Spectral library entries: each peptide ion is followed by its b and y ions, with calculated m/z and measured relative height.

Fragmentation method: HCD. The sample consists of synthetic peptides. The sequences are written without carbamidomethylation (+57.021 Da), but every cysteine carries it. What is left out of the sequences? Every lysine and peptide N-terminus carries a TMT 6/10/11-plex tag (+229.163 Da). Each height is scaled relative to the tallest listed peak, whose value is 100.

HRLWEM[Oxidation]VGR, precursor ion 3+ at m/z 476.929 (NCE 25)
175.119	6	y1
232.140	1	y2
262.169	4	b2^2
331.209	2	y3
411.750	4	b4^2
476.272	100	b5^2
478.244	3	y4
549.789	3	b6^2
599.324	4	b7^2
607.287	2	y5
627.834	9	b8^2
793.366	2	y6
906.450	1	y7

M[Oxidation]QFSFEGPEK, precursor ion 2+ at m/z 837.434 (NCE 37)
376.276	63	y1
377.206	14	b1
505.264	7	b2
602.371	45	y3
649.335	2	y9^2
652.333	4	b3
659.393	100	y4
739.365	4	b4
788.435	30	y5
886.433	2	b5
935.504	25	y6
1015.476	4	b6
1022.536	28	y7
1072.497	1	b7
1169.604	14	y8
1297.663	8	y9

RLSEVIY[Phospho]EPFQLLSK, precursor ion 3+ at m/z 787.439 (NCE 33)
288.700	1	y3^2
358.219	16	b4^2
376.276	35	y1
386.271	4	b1
407.753	19	b5^2
409.271	2	y5^2
463.308	100	y2
464.295	43	b6^2
499.355	3	b2
531.331	15	y7^2
576.392	90	y3
585.810	33	b7^2
650.331	95	b8^2
689.476	66	y4
698.857	41	b9^2
715.430	7	b4
772.392	34	b10^2
814.498	11	b5
817.534	30	y5
836.421	85	b11^2
892.963	33	b12^2
927.582	12	b6
949.505	8	b13^2
964.603	10	y6
1061.656	26	y7
1170.612	6	b7
1190.698	4	y8
1299.655	29	b8
1433.728	2	y9
1543.776	7	b10
1671.834	3	b11

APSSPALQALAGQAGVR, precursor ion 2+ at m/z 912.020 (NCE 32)
175.119	18	y1
301.207	91	b1
331.209	4	y3
398.260	5	b2
402.246	7	y4
485.292	13	b3
530.305	2	y5
542.317	3	y11^2
572.324	22	b4
587.326	12	y6
626.362	2	y13^2
658.363	16	y7
740.414	19	b6
761.920	4	y16^2
771.447	13	y8
842.484	22	y9
853.498	13	b7
970.543	22	y10
981.557	12	b8
1052.594	11	b9
1083.627	13	y11
1154.664	9	y12
1165.678	7	b10
1236.715	4	b11
1251.717	49	y13
1293.736	2	b12
1338.749	12	y14
1421.795	1	b13
1425.781	12	y15
1492.832	4	b14
1522.834	100	y16
1648.922	6	b16

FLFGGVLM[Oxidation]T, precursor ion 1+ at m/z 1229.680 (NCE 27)
267.101	1	y2
377.239	11	b1
380.185	2	y3
490.323	28	b2
593.296	2	y6
637.391	41	b3
694.413	21	b4
740.365	5	y7
751.434	25	b5
850.502	100	b6
853.449	7	y8
963.586	96	b7
1110.622	47	b8

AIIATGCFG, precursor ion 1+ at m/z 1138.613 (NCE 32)
223.108	2	y2
301.207	51	b1
383.138	2	y3
414.291	100	b2
527.375	100	b3
541.208	2	y5
598.413	82	b4
612.245	2	y6
699.460	39	b5
725.329	2	y7
756.482	19	b6
838.413	2	y8
916.512	28	b7
1063.581	10	b8

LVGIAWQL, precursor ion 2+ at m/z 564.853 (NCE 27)
132.102	2	y1
260.160	14	y2
343.254	2	b1
442.323	4	b2
446.240	4	y3
499.344	7	b3
612.428	31	b4
683.465	100	b5
869.545	28	b6
997.603	2	b7

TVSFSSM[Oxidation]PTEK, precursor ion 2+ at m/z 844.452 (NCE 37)
331.218	72	b1
376.276	66	y1
430.286	48	b2
505.318	30	y2
517.318	51	b3
606.366	6	y3
664.387	30	b4
703.419	100	y4
751.419	36	b5
838.451	43	b6
850.454	2	y5
985.486	4	b7
1024.518	2	y7

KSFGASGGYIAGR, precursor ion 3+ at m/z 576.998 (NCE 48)
175.119	100	y1
232.140	23	y2
294.218	17	b1^2
303.178	33	y3
337.734	23	b2^2
411.268	17	b3^2
416.262	19	y4
439.779	37	b4^2
475.297	26	b5^2
518.813	25	b6^2
547.324	50	b7^2
575.835	61	b8^2
579.325	6	y5
587.428	9	b1
636.346	4	y6
657.366	2	b9^2
674.460	3	b2
693.368	13	y7
780.400	12	y8
821.529	2	b3
851.437	5	y9
878.550	4	b4
908.458	12	y10
949.587	2	b5
1055.527	6	y11
1093.641	3	b7
1142.559	10	y12
1150.662	8	b8

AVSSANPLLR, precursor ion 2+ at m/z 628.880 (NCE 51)
175.119	100	y1
288.203	13	y2
301.207	94	b1
400.276	50	b2
401.287	8	y3
487.308	49	b3
498.340	17	y4
574.340	81	b4
612.383	3	y5
645.377	62	b5
683.420	2	y6
759.420	57	b6
770.452	2	y7
856.473	1	b7
857.484	3	y8
956.552	2	y9